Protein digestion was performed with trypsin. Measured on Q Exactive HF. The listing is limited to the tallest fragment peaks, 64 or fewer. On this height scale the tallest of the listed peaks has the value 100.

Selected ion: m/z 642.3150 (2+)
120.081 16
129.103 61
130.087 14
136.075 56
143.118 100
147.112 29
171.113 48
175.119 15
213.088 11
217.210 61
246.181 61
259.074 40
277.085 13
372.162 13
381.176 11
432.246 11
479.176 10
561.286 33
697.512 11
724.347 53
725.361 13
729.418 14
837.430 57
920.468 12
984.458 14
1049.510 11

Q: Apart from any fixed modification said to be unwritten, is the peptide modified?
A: Yes, the peptide bears oxidation on M4.

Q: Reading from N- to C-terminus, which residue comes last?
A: It is lysine (K).

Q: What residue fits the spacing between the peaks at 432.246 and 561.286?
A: The match is glutamate (E): gap 129.040, residue mass 129.043.

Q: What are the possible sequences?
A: AVEM[+15.9949]LYEADVK [almost certain]

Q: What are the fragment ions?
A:
143.118 → a2
246.181 → y2
129.103 → y1-18
837.430 → y7
136.075 → imm Y
724.347 → y6
171.113 → b2
259.074 → int. EM[+15.9949]-18
561.286 → y5
147.112 → y1
984.458 → y8
130.087 → y1-17
277.085 → int. EM[+15.9949]
920.468 → y8-64
1049.510 → y9-64
432.246 → y4
479.176 → int. YEAD

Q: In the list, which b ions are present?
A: b2.

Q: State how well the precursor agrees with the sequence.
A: m/z calculated: 642.3130. Resulting error: +3.1 ppm.